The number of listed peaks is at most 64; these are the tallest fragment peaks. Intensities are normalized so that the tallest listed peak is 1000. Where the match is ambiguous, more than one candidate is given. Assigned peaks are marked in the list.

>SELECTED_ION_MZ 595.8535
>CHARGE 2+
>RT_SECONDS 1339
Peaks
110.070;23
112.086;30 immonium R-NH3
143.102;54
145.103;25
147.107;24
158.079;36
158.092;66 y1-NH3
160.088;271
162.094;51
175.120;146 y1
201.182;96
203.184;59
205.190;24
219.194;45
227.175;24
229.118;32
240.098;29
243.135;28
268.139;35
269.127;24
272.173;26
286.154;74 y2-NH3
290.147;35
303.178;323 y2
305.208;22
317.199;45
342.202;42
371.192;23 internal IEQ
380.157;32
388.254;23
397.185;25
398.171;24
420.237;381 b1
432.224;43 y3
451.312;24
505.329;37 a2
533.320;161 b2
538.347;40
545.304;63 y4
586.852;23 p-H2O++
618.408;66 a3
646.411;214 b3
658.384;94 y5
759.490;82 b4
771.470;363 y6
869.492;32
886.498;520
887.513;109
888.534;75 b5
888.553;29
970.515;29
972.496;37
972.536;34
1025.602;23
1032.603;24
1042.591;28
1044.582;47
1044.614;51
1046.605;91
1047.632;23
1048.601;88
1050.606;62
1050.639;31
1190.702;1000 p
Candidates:
1. (itraq8)-DLIIEQR: firm, 99%
Modifications: an iTRAQ 8-plex tag on the N-terminus; Calculated mass: 1189.6973 Da; Intensity explained: 57%; Cleavages seen: 6 of 6; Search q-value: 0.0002; Protein match: Vigilin (Hdlbp, Q8VDJ3); Position in protein: 511-517; Species: Mus musculus

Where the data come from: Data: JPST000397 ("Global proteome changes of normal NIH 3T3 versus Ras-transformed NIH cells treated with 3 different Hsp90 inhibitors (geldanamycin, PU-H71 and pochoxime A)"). organism=Mus musculus. Experimental condition: material: cultured fibroblast cells; time: 24 h treatment; medium: DMEM with 10% fetal bovine serum; mixed in run: normal NIH-3T3 and Ras-transformed NIH-3T3 cells treated with vehicle (DMSO), geldanamycin, PU-H71 or pochoxime A. Peptides were generated by digestion with trypsin. MS instrument: TripleTOF 5600.